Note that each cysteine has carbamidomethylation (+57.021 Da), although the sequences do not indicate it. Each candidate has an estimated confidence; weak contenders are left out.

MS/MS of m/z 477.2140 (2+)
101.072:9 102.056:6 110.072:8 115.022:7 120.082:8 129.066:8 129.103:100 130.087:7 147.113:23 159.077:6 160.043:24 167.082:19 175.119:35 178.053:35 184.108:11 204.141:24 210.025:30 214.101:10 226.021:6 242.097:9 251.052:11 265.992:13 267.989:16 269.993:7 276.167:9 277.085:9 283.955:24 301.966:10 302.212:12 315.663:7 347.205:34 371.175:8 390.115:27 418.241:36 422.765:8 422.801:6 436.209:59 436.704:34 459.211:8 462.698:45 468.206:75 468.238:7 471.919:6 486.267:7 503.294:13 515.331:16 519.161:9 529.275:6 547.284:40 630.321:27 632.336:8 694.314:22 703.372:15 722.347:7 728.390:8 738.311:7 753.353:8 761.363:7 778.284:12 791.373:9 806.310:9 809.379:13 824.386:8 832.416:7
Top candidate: QMM(+15.99)EAATR
Match probability: 0.99
Modifications: oxidation on M3 | Formula: C36H64N12O14S2 | Precursor mass error: +2.9 ppm | Share of listed intensity explained: 31% | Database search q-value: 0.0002 | Protein match: U4/U6 small nuclear ribonucleoprotein Prp3 (PRPF3, O43395) | Location: 144-151 | Taxon: Homo sapiens | Neutral mass: 952.413 Da | Residues whose order the peaks leave open: Q1-M2
Peak identities: 175.119 is y1 | 276.167 is y2 | 347.205 is y3 | 418.241 is y4 | 547.284 is y5 | 694.314 is y6 | 529.275 is y5-H2O | 630.321 is y6-CH4SO | 761.363 is y7-CH4SO | 242.097 is b2-H2O | 390.115 is b3-NH3 | 519.161 is b4-NH3 | 101.072 is a1 | 468.206 is precursor-H2O²⁺ | 102.056 is imm E

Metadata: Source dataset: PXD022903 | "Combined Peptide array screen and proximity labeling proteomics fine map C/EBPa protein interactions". Sample source (organism): Homo sapiens. Sample conditions: strain: NB4; material: cells; extract: neutravidin pulldown of biotinylated proteins; method: BioID, label-free DDA, Q Exactive HF-X. Protein digestion was performed with trypsin. Fragment ions were generated by HCD.